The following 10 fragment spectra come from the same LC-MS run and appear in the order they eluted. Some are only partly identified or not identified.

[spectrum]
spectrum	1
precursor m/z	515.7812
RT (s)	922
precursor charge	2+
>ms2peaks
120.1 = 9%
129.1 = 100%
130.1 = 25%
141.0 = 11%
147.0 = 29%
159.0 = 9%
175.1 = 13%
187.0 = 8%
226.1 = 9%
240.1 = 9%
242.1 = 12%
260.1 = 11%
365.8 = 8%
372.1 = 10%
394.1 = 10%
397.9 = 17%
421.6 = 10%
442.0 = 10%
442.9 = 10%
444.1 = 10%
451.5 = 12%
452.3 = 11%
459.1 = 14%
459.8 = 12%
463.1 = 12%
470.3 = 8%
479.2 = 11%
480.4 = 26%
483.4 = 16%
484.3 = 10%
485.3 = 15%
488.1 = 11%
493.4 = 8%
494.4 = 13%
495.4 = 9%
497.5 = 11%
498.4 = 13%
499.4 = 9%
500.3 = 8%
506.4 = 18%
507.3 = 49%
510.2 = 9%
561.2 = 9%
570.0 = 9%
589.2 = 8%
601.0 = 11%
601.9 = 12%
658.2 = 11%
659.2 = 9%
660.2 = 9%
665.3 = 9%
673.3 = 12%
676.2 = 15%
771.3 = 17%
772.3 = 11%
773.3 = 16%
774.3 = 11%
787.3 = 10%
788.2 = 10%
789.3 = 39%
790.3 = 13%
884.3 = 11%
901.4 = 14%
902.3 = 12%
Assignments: y1 +K 147.0 | y2 +I 260.1 | y5 +K(+57.02)DI 673.3 | y6 +N 787.3 | y6^2+ 394.1 | y8^2+ +GD 480.4 | b6 658.2 | b7 +I 771.3 | b8 +I 884.3 | y2-H2O 242.1 | b2 or y1-H2O 129.1
Call: AGDNK(+57.02)DIIK (35%); alternatively AGDNKD(+57.02)IIK (35%)

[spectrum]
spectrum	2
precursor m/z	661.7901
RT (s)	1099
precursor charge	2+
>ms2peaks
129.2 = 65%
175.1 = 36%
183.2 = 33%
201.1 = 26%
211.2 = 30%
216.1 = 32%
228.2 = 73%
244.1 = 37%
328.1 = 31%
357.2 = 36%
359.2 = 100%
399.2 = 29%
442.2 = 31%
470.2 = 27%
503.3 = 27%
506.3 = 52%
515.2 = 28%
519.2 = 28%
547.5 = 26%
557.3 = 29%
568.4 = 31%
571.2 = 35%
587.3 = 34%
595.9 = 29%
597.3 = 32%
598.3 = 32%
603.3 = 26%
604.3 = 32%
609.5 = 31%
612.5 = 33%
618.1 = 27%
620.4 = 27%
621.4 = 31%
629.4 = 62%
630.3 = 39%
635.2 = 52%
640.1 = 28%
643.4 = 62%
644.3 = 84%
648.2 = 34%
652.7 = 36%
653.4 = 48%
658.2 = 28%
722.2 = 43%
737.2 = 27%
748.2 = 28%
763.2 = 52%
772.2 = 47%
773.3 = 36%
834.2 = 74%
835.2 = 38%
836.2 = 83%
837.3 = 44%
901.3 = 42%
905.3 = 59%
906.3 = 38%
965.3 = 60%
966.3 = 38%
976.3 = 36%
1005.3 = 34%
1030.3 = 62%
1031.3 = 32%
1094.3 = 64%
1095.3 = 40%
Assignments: y1 +R 175.1 | y3 +PS 359.2 | y4 +M(+15.99) 506.3 | y5 +E 635.2 | y6 +S 722.2 | y7 +N 836.2 | y8 +E 965.3 | y9 +E 1094.3 | b2 +LN 228.2 | b3 +E 357.2 | y5-NH3 618.1 | y10-H2O^2+ 595.9 | b2-NH3 211.2 | y7 isotope 837.3 | y8 isotope 966.3 | y9 isotope 1095.3
Call: LNEENSEM(+15.99)PSR at M+1 (99%)

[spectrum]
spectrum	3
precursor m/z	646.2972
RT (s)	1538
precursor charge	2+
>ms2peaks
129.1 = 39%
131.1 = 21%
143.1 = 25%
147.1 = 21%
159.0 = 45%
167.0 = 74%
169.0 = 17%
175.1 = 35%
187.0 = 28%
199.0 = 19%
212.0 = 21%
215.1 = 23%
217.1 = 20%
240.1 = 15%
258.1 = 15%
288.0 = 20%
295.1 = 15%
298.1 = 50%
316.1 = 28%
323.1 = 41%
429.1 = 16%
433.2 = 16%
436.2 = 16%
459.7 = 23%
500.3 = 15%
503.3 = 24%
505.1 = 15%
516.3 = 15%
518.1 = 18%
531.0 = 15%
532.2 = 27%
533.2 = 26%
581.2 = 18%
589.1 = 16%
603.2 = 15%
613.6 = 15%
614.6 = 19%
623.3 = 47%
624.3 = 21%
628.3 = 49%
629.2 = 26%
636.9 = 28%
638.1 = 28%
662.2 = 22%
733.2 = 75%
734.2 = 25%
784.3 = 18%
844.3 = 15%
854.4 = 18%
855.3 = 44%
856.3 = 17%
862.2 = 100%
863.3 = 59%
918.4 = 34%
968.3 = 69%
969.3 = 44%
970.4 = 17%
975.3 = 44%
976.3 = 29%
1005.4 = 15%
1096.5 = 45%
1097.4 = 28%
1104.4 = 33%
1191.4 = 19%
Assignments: y1 +R 175.1 | y4 +NED 533.2 | y5 +E 662.2 | y6 +A 733.2 | y7 +E 862.2 | y8 +I 975.3 | y9 +E 1104.4 | y10 +S 1191.4 | b2 +VS 187.0 | b3 +E 316.1 | b4 +I 429.1 | b2-H2O 169.0 | b3-H2O 298.1 | b8-H2O 854.4 | b8-NH3 855.3 | a2 159.0 | a3 288.0 | a8 or y7-H2O 844.3 | prec-H2O^2+ 636.9 | y6 isotope 734.2 | b8-NH3 isotope 856.3 | y7 isotope 863.3 | y8 isotope 976.3
Call: VSEIEAENEDR at M+1 (99%)

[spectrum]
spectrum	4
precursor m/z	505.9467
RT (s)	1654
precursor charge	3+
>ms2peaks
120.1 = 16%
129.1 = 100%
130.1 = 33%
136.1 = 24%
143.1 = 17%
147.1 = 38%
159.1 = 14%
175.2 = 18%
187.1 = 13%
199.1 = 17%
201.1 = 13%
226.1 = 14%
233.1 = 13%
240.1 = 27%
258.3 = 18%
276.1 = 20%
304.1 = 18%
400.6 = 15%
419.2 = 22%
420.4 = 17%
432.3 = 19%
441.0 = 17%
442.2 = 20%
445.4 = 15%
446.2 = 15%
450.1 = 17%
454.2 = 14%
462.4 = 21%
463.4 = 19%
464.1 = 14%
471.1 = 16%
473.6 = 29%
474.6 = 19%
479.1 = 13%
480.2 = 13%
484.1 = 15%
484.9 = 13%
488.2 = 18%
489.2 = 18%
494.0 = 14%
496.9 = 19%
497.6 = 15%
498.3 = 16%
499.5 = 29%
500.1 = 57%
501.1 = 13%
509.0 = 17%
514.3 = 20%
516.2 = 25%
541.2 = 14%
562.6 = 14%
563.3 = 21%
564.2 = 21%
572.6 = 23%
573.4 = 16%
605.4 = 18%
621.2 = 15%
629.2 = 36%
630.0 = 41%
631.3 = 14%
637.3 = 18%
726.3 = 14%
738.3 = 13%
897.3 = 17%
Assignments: y1 +K 147.1 | y4 +DLL 488.2 | y8^2+ 509.0 | y10^2+ +LQ 629.2 | b8^2+ 514.3 | y1-H2O 129.1 | b2-H2O 240.1
Call: EKLQEENRDLLK at M+1 (80%)

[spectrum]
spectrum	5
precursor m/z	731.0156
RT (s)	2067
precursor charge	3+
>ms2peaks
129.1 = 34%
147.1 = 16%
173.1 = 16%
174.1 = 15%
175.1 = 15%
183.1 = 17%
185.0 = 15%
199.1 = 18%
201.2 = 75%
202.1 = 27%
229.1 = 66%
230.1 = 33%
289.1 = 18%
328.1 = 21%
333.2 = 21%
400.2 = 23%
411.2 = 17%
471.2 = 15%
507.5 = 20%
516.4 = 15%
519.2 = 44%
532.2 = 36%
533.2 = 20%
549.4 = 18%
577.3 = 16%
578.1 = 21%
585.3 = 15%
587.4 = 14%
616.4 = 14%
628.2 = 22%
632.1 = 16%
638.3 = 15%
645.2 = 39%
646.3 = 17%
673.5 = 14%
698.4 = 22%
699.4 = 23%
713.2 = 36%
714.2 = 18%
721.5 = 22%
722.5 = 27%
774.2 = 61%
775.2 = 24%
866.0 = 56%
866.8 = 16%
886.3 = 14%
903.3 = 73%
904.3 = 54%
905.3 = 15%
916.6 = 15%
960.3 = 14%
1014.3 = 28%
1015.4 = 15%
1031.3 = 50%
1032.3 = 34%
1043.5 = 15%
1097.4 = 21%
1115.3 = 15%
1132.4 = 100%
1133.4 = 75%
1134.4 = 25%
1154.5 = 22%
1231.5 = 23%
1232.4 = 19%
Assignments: y1 +K 147.1 | y5 519.2 | y6 +H(+57.02) 713.2 | y10 1097.4 | y10^2+ 549.4 | y11 +G 1154.5 | y14^2+ +YQT 774.2 | y14^3+ 516.4 | y16^2+ +PS 866.0 | y17^2+ +T 916.6 | b7 645.2 | b13^2+ 632.1 | y1-H2O 129.1 | y4-H2O 400.2 | b2-NH3 185.0 | b12-H2O^2+ 587.4 | b14-H2O^2+ 673.5 | y12^2+ or b7-NH3 628.2 | b7 isotope 646.3 | y6 isotope 714.2
Call: NSGTTPSYQTGPATDH(+57.02)TLGTK (65%); alternatively NSGTTPSYQTGPATD(+57.02)HTLGTK (5%)

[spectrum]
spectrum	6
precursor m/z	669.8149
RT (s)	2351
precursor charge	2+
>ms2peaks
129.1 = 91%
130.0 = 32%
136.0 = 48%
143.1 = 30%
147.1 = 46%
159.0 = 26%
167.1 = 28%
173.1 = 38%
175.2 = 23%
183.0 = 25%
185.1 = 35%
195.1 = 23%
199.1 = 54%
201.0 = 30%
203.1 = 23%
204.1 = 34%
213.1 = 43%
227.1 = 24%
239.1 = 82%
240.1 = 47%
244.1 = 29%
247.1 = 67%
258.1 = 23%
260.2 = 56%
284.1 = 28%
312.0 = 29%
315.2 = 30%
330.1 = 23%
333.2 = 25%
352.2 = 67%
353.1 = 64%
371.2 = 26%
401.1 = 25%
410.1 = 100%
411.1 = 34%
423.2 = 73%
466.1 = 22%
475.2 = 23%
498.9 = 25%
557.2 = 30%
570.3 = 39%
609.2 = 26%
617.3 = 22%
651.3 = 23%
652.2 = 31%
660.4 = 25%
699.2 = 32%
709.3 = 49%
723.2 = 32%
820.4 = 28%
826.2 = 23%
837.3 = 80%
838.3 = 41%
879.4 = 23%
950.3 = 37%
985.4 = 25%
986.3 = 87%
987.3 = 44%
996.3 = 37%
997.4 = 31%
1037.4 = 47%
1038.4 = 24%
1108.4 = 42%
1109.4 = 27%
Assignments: y1 +K 147.1 | y2 +E(+57.02) 333.2 | y4 +FE 609.2 | y5 +N 723.2 | y6 +N 837.3 | y7 +L 950.3 | y8 +S 1037.4 | y9 +A 1108.4 | y1-H2O 129.1 | b2-H2O 213.1 | b3-H2O 284.1 | b4-H2O 371.2 | a2 203.1 | y6 isotope 838.3 | y8 isotope 1038.4 | y9 isotope 1109.4
Call: ETASLNNFEE(+57.02)K (70%)

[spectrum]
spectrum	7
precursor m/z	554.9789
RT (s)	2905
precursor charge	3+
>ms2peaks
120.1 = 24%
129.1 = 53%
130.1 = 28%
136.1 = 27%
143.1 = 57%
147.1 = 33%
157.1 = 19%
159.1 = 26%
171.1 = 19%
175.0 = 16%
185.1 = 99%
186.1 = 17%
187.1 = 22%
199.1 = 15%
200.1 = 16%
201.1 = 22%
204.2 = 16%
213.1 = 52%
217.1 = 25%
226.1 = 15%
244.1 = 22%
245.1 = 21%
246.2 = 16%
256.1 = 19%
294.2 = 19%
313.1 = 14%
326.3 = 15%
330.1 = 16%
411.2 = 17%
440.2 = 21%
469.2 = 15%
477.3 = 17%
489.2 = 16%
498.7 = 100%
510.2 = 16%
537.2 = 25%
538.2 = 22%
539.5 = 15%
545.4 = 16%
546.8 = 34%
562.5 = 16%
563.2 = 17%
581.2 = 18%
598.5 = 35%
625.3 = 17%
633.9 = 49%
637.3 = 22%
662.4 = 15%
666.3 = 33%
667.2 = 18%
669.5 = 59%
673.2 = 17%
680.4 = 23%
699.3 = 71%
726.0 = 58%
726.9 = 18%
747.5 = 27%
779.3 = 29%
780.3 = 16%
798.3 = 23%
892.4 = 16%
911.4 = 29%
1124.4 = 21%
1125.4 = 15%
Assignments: y1 +K 147.1 | y4 +E(+57.02)LV 545.4 | y7 +NHD 911.4 | y10 +GGV 1124.4 | y10^2+ 563.2 | y11^2+ +A 598.5 | y12^2+ +A 633.9 | y13^2+ +A 669.5 | y14^2+ +L 726.0 | b2 +IV 213.1 | b3 +L 326.3 | b6 +AAA 539.5 | y1-H2O 129.1 | a2 185.1 | y10 isotope 1125.4
Call: IVLAAAGGVNHDE(+57.02)LVK (40%); alternatively IVLAAAGGVNH(+57.02)DELVK (25%); alternatively IVLAAAGGVNHD(+57.02)ELVK (10%)

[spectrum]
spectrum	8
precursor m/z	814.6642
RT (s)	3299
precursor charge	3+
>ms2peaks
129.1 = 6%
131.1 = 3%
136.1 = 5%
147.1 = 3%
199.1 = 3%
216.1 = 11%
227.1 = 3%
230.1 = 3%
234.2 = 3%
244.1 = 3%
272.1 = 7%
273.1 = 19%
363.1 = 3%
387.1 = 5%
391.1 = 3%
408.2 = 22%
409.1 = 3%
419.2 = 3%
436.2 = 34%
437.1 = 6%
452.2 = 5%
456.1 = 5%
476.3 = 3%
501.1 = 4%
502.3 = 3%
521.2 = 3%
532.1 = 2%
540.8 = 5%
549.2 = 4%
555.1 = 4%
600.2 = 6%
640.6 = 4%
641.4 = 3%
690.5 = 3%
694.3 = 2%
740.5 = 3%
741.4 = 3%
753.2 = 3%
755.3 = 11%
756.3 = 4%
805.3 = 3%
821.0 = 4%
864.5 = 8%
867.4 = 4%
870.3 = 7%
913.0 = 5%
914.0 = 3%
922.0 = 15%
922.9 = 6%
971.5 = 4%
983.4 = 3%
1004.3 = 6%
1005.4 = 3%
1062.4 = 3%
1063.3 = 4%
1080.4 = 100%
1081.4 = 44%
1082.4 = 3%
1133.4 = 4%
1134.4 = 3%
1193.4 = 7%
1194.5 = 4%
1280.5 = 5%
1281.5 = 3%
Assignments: y1 +K 147.1 | y2 +S 234.2 | y4 +GQ 419.2 | y5 +G 476.3 | y7 +NY 753.2 | y8 +N 867.4 | y9 +H 1004.3 | y10 +E 1133.4 | y11 +F 1280.5 | y12^2+ +V 690.5 | y14^2+ +C(+57.02)T 821.0 | y15^2+ +S 864.5 | y16^2+ +D 922.0 | y17^2+ +V 971.5 | b2 +C(+57.02)Q(-17.03) 272.1 | b3 +D 387.1 | b4 +N 501.1 | b5 +V 600.2 | b9 1063.3 | y1-H2O 129.1 | y2-H2O 216.1 | y20-H2O^3+ 755.3 | a2 244.1 | Y immonium 136.1 | y9 isotope 1005.4 | y10 isotope 1134.4 | y11 isotope 1281.5
Call: C(+57.02)Q(-17.03)DNVDSC(+57.02)TVFEHNNYGGQSK (70%)

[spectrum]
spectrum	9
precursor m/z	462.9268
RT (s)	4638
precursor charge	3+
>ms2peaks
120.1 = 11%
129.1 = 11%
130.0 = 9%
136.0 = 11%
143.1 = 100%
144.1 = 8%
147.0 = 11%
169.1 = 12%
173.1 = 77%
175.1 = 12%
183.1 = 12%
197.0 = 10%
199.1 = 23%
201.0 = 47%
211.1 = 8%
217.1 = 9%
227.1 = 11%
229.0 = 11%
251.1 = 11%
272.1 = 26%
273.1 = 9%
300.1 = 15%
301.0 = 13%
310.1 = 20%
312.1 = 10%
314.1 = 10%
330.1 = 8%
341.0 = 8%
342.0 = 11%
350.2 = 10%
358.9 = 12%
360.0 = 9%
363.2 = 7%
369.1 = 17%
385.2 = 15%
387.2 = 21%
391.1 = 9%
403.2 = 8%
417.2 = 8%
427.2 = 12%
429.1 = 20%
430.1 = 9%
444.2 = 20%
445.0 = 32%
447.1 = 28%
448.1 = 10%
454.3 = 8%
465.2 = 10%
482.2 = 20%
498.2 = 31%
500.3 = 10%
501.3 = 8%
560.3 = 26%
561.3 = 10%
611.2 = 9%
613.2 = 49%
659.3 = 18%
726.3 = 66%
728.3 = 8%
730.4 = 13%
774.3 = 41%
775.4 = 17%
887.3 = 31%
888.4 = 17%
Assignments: y1 +K 147.0 | y2 +Y 310.1 | y3 +H 447.1 | y4 +L 560.3 | y5 +V 659.3 | y5^2+ 330.1 | y6 +D 774.3 | y7 +L 887.3 | y7^2+ 444.2 | y9^3+ +SL 363.2 | b2 +(+57.02)-IE 300.1 | b4 +SL 500.3 | b5 +L 613.2 | b6 +D 728.3 | y3-H2O 429.1 | b4-H2O 482.2 | a1 143.1 | Y immonium 136.0 | y3 isotope 448.1 | y4 isotope 561.3 | y6 isotope 775.4 | y7 isotope 888.4
Call: (+57.02)-IESLLDVLHYK (60%); alternatively IE(+57.02)SLLDVLHYK (15%)

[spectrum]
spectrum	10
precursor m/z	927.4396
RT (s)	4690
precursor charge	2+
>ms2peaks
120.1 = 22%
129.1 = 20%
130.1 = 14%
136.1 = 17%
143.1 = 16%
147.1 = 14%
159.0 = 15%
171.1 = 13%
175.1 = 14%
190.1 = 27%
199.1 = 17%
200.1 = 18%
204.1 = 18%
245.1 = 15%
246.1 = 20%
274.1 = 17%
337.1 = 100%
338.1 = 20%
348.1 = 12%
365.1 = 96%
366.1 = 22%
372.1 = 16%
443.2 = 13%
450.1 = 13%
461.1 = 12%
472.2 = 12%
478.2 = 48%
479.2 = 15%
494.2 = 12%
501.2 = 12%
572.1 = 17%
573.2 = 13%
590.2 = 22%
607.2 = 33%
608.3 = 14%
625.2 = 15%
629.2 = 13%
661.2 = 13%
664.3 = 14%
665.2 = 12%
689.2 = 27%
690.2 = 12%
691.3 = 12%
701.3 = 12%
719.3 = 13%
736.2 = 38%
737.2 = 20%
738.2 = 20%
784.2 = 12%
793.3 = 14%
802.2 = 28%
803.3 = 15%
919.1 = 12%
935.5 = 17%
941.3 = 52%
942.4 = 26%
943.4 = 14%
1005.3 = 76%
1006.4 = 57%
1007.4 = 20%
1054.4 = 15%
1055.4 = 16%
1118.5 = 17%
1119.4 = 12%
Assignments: y1 +K 147.1 | y2 +G 204.1 | y6 664.3 | y7 +E 793.3 | y9 +PD 1005.3 | y10 +I 1118.5 | b2 +(+57.02)-C(+57.02)F 365.1 | b3 +I 478.2 | b4 +E 607.2 | b5 +E 736.2 | y1-H2O 129.1 | a1 190.1 | a2 337.1 | a3 450.1 | F immonium 120.1 | b2 isotope 366.1 | b3 isotope 479.2 | b4 isotope 608.3 | b5 isotope 737.2 | y9 isotope 1006.4 | y10 isotope 1119.4
Call: (+57.02)-C(+57.02)FIEEIPDETM(+15.99)VIGK (60%)

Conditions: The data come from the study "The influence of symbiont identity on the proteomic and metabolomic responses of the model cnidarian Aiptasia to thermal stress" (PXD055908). Sample origin: Exaiptasia diaphana. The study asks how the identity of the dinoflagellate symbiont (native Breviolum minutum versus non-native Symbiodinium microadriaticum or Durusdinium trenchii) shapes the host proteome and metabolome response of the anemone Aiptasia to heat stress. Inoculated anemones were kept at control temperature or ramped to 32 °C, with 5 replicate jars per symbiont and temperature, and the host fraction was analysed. Recorded for this sample: material: host tissue fraction (symbionts removed). Protease for the digest: trypsin. Instrument used: Orbitrap Fusion Lumos. Fragmentation used: HCD. The fragment scans are low resolution (about ±0.5 m/z).